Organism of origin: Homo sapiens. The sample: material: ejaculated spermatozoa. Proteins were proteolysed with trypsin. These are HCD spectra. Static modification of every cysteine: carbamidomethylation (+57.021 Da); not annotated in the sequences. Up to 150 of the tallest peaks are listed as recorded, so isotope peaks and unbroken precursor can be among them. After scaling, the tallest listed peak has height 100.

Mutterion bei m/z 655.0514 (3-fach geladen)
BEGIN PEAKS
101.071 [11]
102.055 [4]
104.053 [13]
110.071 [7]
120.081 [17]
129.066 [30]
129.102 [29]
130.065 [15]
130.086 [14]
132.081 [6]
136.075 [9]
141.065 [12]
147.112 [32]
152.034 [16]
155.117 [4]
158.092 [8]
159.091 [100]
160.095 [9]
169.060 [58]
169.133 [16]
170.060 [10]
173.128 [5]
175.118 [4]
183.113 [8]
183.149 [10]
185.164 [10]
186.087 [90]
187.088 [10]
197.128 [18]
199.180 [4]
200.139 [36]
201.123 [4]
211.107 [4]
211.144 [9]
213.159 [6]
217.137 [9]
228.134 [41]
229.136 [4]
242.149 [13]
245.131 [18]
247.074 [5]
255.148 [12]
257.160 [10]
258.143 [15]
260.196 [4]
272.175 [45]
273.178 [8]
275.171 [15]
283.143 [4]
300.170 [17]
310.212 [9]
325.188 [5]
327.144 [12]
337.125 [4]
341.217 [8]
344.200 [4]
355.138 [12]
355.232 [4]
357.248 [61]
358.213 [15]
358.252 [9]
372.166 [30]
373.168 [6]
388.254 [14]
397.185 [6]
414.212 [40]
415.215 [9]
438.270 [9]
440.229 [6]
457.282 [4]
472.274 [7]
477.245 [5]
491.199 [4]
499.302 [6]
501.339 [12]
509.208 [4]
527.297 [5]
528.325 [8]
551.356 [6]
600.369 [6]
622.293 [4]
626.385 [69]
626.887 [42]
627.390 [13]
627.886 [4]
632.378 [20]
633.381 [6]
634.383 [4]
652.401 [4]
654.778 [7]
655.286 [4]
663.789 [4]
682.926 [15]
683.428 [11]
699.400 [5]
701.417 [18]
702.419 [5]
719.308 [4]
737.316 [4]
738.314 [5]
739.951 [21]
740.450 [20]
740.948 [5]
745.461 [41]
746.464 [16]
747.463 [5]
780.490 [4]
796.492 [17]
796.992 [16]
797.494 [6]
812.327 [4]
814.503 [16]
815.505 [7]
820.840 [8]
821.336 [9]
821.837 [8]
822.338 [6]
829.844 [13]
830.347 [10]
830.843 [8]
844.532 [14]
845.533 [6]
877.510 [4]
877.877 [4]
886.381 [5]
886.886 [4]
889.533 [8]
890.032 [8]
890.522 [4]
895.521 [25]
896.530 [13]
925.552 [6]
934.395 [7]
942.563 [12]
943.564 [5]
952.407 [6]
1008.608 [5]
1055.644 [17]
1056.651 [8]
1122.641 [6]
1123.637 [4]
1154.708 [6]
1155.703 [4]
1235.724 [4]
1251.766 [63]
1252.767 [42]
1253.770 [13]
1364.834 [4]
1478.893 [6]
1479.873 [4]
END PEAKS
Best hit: GQWINLPVLQLTKDPLK
Assignment confidence: secure, 99%
PTMs: none; Molecular formula: C92H151N23O24; Theoretical neutral mass: 1962.1302 Da; Precursor error: +1.1 ppm; Explained intensity: 66%; Neutral mass: 1962.132 Da; Stretches of unproven order: G1-Q2
Matched peaks:
159.091 → W immonium
186.087 → b2
626.385 → y11(2+)
1251.766 → y11
357.248 → y3
169.060 → b2-NH3
272.175 → internal WI-CO
626.887 → y11(2+) 13C
1252.767 → y11 13C
228.134 → internal IN
414.212 → internal WIN
200.139 → internal IN-CO
147.112 → y1
372.166 → b3
129.102 → y1-H2O
739.951 → y13(2+)
740.450 → y13(2+) 13C
197.128 → internal PV
701.417 → y6
300.170 → internal WI
1055.644 → y9
796.492 → y14(2+)
169.133 → internal PV-CO
814.503 → y7
796.992 → y14(2+) 13C
682.926 → y12(2+)
130.086 → y1-NH3
627.390 → y11(2+) 13C2
1253.770 → y11 13C2
242.149 → internal LQ
942.563 → y8
355.138 → b3-NH3
683.428 → y12(2+) 13C
101.071 → Q immonium
183.149 → internal LP-CO
185.164 → internal VL-CO
187.088 → b2 13C
160.095 → W immonium 13C
211.144 → internal LP
310.212 → internal LPV
438.270 → internal INLP
415.215 → internal WIN 13C
358.252 → y3 13C
1056.651 → y9 13C
890.032 → y15(2+) 13C
273.178 → internal WI-CO 13C
341.217 → internal INL
528.325 → y9(2+)
889.533 → y15(2+)
158.092 → a2
472.274 → y4
815.505 → y7 13C
551.356 → internal PVLQL
797.494 → y14(2+) 13C2
600.369 → y5
1154.708 → y10
213.159 → internal VL
1478.893 → y13
373.168 → b3 13C
740.948 → y13(2+) 13C2
527.297 → internal WINL
325.188 → internal NLP
702.419 → y6 13C
943.564 → y8 13C
355.232 → internal LQL
260.196 → y2
627.886 → y11(2+) 13C3
229.136 → internal IN 13C
1155.703 → y10 13C
652.401 → internal PVLQLT